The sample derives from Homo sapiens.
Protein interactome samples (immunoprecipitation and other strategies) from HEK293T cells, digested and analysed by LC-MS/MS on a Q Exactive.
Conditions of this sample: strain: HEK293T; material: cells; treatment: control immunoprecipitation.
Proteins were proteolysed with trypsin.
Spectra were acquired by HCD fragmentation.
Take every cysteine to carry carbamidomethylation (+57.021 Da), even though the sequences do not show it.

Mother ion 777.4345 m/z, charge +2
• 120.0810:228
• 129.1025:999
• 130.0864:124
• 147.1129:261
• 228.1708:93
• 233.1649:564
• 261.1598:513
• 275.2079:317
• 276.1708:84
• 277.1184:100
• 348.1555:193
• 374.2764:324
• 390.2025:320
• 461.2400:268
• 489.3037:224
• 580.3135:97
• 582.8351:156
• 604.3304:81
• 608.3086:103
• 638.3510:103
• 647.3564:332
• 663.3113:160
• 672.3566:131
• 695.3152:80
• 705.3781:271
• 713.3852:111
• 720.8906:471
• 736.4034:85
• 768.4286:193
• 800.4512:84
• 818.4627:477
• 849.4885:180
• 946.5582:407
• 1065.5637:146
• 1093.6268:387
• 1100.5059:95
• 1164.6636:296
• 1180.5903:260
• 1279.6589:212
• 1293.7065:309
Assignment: IFEAFKLTDDVKK
Estimated probability: 99%
Modifications: none | Chemical formula: C73H116N16O21 | Source protein: Splicing factor 3B subunit 2 (SF3B2, Q13435) | Position in protein: 389-401 | Taxon: Homo sapiens
Fragment annotation:
  120.0810 Imm-F
  129.1025 y1-18
  130.0864 y1-17
  147.1129 y1
  228.1708 internal VK
  233.1649 a2
  261.1598 b2
  275.2079 y2
  276.1708 internal FK
  277.1184 internal FE
  348.1555 internal FEA
  374.2764 y3
  390.2025 b3
  461.2400 b4
  489.3037 y4
  580.3135 a5
  582.8351 y10^2
  604.3304 y5
  608.3086 b5
  638.3510 y11-18^2
  647.3564 y11^2
  705.3781 y6
  720.8906 y12^2
  736.4034 b6
  768.4286 precursor-18^2
  800.4512 y7-18
  818.4627 y7
  849.4885 b7
  946.5582 y8
  1065.5637 b9
  1093.6268 y9
  1164.6636 y10
  1180.5903 b10
  1279.6589 b11
  1293.7065 y11